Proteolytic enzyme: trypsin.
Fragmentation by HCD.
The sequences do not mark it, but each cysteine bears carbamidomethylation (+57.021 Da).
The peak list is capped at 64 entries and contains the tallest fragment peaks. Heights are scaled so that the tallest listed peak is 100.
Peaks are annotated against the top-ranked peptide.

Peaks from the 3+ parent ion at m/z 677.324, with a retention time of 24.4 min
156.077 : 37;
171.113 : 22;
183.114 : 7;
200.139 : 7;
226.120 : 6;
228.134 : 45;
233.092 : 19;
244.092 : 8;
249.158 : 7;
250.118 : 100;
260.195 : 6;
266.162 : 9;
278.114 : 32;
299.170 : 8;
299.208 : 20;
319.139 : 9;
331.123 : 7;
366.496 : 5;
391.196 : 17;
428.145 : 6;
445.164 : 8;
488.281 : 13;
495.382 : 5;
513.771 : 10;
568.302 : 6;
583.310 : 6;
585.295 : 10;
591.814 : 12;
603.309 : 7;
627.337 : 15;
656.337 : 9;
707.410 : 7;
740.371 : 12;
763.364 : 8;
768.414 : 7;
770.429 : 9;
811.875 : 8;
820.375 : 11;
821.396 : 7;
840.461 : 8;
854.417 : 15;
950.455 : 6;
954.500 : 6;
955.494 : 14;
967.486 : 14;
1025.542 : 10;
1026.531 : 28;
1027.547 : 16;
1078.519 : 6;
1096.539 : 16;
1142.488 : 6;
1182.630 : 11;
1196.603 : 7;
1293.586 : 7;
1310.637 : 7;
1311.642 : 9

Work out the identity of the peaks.
260.195 (y2) | 488.281 (y4) | 603.309 (y5) | 740.371 (y6) | 854.417 (y7) | 967.486 (y8) | 1096.539 (y9) | 1310.637 (y11) | 763.364 (y13^2+) | 820.375 (y14^2+) | 278.114 (b2) | 391.196 (b3) | 585.295 (y5-H2O) | 950.455 (y8-NH3) | 1078.519 (y9-H2O) | 1293.586 (y11-NH3) | 811.875 (y14-NH3^2+) | 250.118 (a2) | 200.139 (internal IN-CO) | 228.134 (internal IN) | 244.092 (internal QD) | 331.123 (internal SQD) | 445.164 (internal NSQD) | 1311.642 (y11 13C)

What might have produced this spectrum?
NYINSQDVELNHDNNIK [very strong]

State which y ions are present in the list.
y2, y4, y5, y6, y7, y8, y9, y11, y13 and y14.

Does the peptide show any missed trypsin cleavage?
None were missed.